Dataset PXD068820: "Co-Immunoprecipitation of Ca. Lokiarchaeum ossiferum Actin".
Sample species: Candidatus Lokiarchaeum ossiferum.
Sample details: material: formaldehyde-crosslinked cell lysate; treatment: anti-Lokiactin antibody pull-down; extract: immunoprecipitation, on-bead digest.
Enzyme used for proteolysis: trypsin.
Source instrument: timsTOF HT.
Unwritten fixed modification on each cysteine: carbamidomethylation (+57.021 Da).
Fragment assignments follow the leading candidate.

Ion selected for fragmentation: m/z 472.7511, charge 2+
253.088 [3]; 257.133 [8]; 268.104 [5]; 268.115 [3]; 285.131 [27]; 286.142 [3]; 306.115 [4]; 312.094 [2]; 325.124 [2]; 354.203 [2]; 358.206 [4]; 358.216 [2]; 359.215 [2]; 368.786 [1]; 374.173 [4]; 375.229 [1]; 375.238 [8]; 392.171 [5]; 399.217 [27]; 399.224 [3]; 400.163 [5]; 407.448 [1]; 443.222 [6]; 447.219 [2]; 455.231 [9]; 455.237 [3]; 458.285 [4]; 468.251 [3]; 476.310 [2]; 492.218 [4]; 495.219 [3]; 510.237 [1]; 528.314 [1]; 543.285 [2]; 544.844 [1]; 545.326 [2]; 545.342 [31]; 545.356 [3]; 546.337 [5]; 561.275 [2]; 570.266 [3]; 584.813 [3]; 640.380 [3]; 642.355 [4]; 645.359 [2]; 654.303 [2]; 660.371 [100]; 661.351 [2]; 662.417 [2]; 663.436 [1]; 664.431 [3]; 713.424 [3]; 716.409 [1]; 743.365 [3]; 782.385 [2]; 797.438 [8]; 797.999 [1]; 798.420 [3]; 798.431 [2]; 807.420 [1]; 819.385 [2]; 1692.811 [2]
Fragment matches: b2 at 285.131, int DAV at 286.142, y3-NH3 at 358.206, y3 at 375.238, y7(2+) at 399.217, b3 at 400.163, y5-NH3 at 528.314, y5 at 545.342, b5 at 570.266, y6-H2O at 642.355, y6 at 660.371, y7 at 797.438
Rank 1: FHDAVSIR
Estimated confidence: 99%
Molecular formula: C42H65N13O12 | Calculated mass: 943.4876 Da | Error: +0.1 ppm | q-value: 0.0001 | From protein: MobA-like NTP transferase domain-containing protein (NEF87_004220, A0ABY6HWM5) | Protein positions: 268-275 | Observed mass: 943.488 Da | Order not shown by the fragments: A4-V5, S6-R8